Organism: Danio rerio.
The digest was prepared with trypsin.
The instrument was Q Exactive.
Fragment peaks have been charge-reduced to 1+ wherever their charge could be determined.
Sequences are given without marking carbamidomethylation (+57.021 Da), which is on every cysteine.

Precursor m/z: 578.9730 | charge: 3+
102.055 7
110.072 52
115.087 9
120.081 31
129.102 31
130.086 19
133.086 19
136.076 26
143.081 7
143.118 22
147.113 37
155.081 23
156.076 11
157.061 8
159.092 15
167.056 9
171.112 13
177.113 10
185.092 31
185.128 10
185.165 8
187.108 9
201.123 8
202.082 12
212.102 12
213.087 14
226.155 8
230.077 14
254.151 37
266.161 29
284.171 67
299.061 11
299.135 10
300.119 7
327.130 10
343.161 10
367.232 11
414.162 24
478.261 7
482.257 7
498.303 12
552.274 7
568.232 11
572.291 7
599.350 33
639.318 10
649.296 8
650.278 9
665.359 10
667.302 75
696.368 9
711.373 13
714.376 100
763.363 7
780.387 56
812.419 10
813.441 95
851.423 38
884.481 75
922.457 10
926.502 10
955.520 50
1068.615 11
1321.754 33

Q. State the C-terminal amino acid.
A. K, that is, lysine.

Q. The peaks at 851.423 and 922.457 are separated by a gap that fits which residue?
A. The interval measures 71.034 and matches alanine (A), residue mass 71.037.

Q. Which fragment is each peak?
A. 147.113 (y1 +K), 284.171 (y2 +H), 498.303 (y4 +TI), 599.350 (y5 +T), 714.376 (y6 +D), 813.441 (y7 +V), 884.481 (y8 +A), 955.520 (y9 +A), 478.261 (y9 2+), 1321.754 (y13), 213.087 (b2 +DP), 327.130 (b3 +N), 414.162 (b4 +S), 568.232 (b6 +PG), 667.302 (b7 +V), 780.387 (b8 +L), 851.423 (b9 +A), 922.457 (b10 +A), 129.102 (y1-H2O), 130.086 (y1-NH3), 266.161 (y2-H2O), 696.368 (y6-H2O), 649.296 (b7-H2O), 650.278 (b7-NH3), 763.363 (b8-NH3), 185.092 (a2), 299.135 (a3), 115.087 (internal-AA-CO), 143.081 (internal-AA), 143.118 (internal-AV-CO), 155.081 (internal-PG), 171.112 (internal-AV), 185.128 (internal-LA), 202.082 (internal-NS), 212.102 (internal-PN), 254.151 (internal-PGV), 367.232 (internal-PGVL), 552.274 (internal-PNSPGV), 110.072 (imm. H)

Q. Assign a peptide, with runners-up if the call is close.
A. DPNSPGVLAAVDTTIHK
Probability: 0.95

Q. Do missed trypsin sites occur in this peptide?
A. No.

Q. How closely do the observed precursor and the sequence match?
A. Theory gives m/z 578.9722; the error is then +1.4 ppm.

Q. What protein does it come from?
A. Protein disulfide-isomerase A5 (pdia5, A8WG75), residues 333 to 349.